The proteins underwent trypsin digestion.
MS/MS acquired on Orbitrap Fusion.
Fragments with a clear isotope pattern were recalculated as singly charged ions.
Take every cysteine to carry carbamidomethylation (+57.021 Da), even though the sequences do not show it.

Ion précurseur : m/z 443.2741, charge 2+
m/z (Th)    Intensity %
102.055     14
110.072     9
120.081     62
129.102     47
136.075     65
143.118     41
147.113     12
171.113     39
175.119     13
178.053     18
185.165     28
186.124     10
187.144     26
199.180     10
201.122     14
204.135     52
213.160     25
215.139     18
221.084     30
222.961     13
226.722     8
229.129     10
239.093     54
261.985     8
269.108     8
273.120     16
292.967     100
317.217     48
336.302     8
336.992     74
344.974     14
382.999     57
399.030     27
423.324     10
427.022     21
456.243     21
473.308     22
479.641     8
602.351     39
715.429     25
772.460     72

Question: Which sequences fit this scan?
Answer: LGLEGVIGK (confidence 0.99)

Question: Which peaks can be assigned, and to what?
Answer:
- 147.113: y1 +K
- 204.135: y2 +G
- 317.217: y3 +I
- 473.308: y5 +GV
- 602.351: y6 +E
- 715.429: y7 +L
- 772.460: y8 +G
- 171.113: b2 +LG
- 129.102: y1-18
- 186.124: y2-18
- 143.118: a2
- 102.055: imm(E)

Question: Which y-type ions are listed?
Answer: y1, y2, y3, y5, y6, y7 and y8.